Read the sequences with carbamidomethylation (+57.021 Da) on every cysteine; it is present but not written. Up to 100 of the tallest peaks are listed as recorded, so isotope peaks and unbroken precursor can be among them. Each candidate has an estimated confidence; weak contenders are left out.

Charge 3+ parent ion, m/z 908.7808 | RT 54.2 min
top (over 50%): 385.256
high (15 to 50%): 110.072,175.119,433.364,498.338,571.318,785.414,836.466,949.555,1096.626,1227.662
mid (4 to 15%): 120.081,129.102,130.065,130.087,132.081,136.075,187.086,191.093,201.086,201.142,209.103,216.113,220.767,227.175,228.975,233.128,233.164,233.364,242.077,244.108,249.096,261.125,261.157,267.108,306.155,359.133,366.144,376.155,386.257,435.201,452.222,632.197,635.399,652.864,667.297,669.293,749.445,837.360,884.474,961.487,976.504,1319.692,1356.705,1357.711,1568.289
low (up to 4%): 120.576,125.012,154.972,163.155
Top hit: PAHETTAELMNTAEMFLSNHIPLR via the M+1 peak
Assignment confidence: good, 85%
Close rivals: PAHETTAELMN(deam)TAEMFLSNHIPLR (speculative, 5%)
The 1 Da shift has two readings: isotope or deamidation.
PTMs: none | Calculated mass: 2722.3207 Da | Explained intensity: 60% | Bonds covered: 13 of 23
Matched peaks for the leading candidate: 110.072 (imm(H)), 120.081 (imm(F)), 175.119 (y1), 201.086 (internal-AE), 209.103 (internal-AH), 233.164 (internal-FL-CO), 249.096 (internal-HE-H2O), 261.157 (internal-FL), 267.108 (internal-HE), 306.155 (b3), 385.256 (y3), 386.257 (y3 13C), 435.201 (b4), 452.222 (internal-LSNH), 498.338 (y4), 635.399 (y5), 749.445 (y6), 836.466 (y7), 837.360 (b8), 949.555 (y8), 1096.626 (y9), 1227.662 (y10), 1356.705 (y11), 1357.711 (y11 13C)

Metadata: The biological source of the sample is Homo sapiens. Tandem mass spectra were obtained by HCD.